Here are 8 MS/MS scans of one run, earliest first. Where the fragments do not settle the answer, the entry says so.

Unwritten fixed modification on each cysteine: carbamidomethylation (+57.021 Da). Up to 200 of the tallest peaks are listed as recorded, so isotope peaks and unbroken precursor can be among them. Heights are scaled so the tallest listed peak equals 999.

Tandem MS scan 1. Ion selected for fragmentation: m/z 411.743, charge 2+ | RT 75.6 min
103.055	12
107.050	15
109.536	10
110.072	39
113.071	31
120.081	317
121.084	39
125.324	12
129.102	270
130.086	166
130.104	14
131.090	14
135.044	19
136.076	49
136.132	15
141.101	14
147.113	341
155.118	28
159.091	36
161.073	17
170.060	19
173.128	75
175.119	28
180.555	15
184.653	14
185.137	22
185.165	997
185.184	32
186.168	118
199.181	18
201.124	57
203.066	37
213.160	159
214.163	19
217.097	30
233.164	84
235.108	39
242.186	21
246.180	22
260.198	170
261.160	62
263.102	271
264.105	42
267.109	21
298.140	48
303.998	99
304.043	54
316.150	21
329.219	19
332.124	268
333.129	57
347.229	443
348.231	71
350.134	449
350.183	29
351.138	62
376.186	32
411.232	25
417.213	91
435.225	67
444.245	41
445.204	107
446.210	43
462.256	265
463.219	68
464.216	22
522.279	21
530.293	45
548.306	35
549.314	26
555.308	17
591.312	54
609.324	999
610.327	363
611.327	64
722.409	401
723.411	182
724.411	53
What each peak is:
147.113 → y1
260.198 → y2
347.229 → y3
462.256 → y4
609.324 → y5
722.409 → y6
213.160 → b2
129.102 → y1-H2O
130.086 → y1-NH3
242.186 → y2-H2O
329.219 → y3-H2O
444.245 → y4-H2O
591.312 → y5-H2O
185.165 → a2
173.128 → int SL-CO
201.124 → int SL
203.066 → int DS
233.164 → int LF-CO
235.108 → int FD-CO
261.160 → int LF
263.102 → int FD
298.140 → int DSL-H2O
316.150 → int DSL
332.124 → int FDS-H2O
350.134 → int FDS
376.186 → int LFD
463.219 → int LFDS
120.081 → Imm-F
121.084 → Imm-F isotope
130.104 → y1-H2O isotope
131.090 → y1-NH3 isotope
186.168 → a2 isotope
214.163 → b2 isotope
264.105 → int FD isotope
333.129 → int FDS-H2O isotope
348.231 → y3 isotope
351.138 → int FDS isotope
610.327 → y5 isotope
611.327 → y5 2nd isotope
723.411 → y6 isotope
724.411 → y6 2nd isotope
Candidate: VLFDSLK picked at isotope +1
Reliability: 90%

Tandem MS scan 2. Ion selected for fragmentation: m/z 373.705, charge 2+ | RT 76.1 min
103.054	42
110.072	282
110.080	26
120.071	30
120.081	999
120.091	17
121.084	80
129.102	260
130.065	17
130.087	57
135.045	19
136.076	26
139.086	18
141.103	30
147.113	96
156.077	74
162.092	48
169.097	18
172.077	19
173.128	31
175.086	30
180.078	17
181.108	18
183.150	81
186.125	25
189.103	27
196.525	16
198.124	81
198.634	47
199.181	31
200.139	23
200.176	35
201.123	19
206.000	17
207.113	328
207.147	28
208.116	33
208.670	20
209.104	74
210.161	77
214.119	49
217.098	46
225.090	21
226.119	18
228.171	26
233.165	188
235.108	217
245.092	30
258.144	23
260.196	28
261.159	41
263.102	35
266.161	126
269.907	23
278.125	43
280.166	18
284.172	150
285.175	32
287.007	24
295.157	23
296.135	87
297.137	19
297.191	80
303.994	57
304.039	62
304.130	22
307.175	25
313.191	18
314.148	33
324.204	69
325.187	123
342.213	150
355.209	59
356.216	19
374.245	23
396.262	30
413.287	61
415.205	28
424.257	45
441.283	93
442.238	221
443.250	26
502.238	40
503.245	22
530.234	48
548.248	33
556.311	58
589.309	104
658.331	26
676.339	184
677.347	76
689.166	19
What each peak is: no ion series assigned
Candidate: unknown

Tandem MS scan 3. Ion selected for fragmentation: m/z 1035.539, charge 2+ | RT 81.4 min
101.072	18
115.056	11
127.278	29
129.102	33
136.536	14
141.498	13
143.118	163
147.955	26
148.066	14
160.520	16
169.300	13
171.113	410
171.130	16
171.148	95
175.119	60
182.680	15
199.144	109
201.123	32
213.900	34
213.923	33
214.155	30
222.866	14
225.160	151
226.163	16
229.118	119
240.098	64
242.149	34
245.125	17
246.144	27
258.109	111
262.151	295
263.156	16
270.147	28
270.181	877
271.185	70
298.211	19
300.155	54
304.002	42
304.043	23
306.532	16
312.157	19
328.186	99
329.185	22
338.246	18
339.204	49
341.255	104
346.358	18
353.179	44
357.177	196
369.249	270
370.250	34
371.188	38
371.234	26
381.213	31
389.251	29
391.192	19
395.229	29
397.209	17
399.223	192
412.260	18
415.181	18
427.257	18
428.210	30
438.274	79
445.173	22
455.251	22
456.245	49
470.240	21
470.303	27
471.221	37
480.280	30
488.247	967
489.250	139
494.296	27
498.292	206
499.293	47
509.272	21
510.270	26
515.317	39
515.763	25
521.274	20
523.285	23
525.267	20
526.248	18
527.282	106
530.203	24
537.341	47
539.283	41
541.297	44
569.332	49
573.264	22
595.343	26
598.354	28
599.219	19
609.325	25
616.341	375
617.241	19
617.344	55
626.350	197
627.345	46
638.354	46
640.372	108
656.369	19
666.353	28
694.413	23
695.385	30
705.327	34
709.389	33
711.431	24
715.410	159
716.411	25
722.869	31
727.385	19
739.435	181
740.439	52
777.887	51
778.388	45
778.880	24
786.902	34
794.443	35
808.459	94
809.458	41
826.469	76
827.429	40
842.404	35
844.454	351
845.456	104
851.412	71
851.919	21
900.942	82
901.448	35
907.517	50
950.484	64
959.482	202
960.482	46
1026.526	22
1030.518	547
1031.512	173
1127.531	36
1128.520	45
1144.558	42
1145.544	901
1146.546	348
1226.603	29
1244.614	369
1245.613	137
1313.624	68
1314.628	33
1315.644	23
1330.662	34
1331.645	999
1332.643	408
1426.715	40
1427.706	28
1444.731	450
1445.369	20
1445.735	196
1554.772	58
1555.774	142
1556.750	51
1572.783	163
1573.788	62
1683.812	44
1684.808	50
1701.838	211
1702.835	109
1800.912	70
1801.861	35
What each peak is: no ion series assigned
Candidate: no reliable match

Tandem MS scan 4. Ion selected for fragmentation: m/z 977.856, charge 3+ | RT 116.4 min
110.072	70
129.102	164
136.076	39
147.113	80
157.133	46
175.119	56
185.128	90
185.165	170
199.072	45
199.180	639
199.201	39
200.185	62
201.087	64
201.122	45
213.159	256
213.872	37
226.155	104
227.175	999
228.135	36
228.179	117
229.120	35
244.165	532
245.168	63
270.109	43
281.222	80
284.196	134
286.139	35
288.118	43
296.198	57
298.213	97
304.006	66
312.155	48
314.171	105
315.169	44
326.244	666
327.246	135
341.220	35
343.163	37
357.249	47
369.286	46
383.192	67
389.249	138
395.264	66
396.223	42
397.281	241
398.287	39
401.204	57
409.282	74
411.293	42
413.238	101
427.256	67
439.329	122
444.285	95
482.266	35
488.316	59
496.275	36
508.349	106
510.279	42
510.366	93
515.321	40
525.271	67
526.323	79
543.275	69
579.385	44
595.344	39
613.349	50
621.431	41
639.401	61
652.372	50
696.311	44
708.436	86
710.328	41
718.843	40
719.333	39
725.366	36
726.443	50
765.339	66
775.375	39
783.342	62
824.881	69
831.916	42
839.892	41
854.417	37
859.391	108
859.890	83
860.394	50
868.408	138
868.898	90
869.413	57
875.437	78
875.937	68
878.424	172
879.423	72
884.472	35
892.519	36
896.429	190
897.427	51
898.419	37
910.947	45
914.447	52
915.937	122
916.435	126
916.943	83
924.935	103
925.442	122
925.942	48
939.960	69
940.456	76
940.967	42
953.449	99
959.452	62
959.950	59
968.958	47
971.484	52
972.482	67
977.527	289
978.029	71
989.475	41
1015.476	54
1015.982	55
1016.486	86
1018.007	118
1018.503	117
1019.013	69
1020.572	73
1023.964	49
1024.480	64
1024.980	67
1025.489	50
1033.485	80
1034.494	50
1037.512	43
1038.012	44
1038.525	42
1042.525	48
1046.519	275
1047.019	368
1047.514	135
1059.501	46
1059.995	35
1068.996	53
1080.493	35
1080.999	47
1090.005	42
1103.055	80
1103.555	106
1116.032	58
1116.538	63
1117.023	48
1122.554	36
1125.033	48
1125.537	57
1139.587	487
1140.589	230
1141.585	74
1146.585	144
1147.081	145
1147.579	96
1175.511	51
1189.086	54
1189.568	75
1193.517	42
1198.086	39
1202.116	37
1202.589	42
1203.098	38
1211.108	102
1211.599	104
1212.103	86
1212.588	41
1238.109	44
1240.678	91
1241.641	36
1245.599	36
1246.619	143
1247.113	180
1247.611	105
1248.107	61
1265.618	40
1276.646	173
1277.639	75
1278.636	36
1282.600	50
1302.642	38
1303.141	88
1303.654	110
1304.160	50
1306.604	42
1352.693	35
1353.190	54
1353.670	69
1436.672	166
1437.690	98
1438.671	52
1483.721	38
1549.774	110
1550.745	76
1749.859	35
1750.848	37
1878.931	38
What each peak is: no ion series assigned
Candidate: not identified

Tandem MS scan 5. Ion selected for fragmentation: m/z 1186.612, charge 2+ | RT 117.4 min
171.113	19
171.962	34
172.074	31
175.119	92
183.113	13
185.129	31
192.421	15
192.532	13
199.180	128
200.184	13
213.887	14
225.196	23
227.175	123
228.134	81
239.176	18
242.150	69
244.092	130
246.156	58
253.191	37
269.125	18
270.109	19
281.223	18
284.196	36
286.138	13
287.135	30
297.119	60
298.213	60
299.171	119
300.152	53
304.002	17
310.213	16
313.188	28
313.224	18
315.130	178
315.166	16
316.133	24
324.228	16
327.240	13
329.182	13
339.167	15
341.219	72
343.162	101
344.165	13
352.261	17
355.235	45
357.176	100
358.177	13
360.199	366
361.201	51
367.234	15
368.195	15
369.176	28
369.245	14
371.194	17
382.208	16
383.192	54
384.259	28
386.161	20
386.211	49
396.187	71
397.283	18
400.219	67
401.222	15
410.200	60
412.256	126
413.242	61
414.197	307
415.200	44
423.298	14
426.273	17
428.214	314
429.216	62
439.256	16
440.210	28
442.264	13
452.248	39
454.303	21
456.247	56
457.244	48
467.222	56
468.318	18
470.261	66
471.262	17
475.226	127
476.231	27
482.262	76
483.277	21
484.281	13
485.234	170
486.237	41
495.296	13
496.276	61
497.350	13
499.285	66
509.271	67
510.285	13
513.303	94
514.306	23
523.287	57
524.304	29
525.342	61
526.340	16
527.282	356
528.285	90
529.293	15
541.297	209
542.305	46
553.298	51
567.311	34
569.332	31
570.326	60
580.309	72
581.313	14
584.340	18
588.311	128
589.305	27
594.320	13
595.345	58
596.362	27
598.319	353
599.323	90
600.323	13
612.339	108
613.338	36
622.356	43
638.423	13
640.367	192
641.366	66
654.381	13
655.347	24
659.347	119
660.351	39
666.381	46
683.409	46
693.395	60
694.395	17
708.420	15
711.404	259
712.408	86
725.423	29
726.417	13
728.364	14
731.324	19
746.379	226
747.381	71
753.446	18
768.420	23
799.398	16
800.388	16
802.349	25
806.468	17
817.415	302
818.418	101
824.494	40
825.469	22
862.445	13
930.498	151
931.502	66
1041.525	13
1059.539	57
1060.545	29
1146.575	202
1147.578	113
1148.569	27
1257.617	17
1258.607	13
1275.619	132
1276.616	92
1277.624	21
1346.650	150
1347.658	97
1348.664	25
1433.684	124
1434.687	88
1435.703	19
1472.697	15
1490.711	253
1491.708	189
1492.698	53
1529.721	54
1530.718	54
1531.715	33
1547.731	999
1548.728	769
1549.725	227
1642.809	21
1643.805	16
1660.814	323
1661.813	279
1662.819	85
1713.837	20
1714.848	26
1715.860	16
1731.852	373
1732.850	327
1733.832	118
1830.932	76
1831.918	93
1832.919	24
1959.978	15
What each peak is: no ion series assigned
Candidate: none found

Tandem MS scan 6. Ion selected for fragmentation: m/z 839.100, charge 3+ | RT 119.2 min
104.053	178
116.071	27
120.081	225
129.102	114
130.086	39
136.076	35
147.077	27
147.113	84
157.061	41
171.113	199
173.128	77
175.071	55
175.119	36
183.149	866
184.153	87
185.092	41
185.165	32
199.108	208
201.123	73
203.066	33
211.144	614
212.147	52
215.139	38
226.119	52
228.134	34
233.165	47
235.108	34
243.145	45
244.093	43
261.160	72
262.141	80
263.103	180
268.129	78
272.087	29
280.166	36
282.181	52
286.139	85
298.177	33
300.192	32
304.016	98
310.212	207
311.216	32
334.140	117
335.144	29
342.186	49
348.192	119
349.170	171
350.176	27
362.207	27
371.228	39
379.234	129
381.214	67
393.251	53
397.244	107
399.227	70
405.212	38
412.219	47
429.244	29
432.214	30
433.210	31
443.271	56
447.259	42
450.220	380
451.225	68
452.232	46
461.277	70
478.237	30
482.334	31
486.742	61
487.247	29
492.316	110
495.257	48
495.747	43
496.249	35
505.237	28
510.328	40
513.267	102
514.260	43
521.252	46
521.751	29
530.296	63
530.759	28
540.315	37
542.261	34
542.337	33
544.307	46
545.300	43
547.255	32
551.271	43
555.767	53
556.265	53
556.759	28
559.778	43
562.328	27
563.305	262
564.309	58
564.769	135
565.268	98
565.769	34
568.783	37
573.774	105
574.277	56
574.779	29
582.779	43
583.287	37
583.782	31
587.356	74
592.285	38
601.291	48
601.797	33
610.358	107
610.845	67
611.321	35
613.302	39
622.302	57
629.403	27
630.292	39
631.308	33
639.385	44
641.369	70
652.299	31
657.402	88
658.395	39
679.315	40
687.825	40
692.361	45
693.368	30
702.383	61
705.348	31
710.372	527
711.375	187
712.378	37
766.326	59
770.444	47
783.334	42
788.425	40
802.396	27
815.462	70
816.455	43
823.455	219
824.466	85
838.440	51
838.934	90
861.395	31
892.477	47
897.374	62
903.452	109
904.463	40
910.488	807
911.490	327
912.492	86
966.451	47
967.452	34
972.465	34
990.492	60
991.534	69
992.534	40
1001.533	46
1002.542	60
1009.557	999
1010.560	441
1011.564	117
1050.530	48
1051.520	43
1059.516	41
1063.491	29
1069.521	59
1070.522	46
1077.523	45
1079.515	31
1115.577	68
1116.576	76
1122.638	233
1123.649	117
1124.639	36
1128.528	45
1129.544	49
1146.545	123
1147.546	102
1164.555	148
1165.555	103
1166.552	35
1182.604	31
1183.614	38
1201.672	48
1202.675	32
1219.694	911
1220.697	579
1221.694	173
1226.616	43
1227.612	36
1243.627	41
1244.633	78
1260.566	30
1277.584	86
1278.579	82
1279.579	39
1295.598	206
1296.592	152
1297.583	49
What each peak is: no ion series assigned
Candidate: none found
Part of the spectrum fits: FDAVQNWIDLGIER/2 at m/z 838.43, with y1 175.119, b2 263.103, b3 334.140, b4 433.210, y6 702.383, y7 815.462, y9 1115.577

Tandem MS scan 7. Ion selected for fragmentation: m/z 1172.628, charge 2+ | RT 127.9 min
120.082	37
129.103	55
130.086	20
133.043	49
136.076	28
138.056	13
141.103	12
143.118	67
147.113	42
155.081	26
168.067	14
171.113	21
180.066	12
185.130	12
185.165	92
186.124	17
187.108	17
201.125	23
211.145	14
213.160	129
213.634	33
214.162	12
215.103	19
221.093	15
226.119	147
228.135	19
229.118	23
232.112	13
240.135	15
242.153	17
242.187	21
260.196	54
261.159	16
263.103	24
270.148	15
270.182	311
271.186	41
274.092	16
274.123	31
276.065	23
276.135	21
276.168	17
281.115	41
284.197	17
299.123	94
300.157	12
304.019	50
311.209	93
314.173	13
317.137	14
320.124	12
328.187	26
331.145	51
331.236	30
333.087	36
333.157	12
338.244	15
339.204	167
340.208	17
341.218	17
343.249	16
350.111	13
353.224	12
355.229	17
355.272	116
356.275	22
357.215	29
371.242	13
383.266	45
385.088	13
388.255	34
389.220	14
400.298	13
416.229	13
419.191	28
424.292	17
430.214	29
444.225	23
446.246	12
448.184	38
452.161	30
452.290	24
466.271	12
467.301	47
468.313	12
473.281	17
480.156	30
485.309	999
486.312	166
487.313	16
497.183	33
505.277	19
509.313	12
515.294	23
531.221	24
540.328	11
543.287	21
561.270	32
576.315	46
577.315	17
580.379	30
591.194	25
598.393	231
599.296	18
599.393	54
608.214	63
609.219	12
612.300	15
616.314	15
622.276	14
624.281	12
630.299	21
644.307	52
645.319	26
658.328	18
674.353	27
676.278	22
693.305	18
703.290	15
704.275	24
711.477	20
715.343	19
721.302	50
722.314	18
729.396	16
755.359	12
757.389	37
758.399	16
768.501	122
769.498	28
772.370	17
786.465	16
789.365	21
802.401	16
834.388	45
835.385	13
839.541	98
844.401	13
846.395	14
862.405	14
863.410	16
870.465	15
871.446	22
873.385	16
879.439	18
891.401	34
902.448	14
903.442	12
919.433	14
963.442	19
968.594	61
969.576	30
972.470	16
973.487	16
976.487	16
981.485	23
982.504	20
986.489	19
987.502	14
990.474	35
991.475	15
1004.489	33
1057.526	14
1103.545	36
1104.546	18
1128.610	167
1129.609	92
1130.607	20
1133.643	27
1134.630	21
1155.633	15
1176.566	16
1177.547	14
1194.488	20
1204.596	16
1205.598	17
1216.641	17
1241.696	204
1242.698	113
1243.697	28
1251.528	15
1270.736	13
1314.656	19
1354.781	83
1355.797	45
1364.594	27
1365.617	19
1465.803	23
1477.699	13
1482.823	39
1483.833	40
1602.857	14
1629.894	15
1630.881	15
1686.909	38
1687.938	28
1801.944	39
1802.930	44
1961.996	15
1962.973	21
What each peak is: no ion series assigned
Candidate: unassigned

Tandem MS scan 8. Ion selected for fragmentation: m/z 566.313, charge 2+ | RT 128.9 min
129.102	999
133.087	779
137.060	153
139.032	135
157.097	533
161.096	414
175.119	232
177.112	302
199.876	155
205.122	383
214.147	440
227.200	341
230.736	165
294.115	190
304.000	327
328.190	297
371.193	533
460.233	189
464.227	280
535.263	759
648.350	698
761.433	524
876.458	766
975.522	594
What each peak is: no ion series assigned
Candidate: not identified

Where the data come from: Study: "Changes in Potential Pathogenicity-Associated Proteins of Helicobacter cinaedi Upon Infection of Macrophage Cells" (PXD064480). The analysed material came from Helicobacter cinaedi CCUG 18818 = ATCC BAA-847. Recorded for this sample: strain: ATCC BAA-847. Cleaved with trypsin. Data were collected on Q Exactive HF.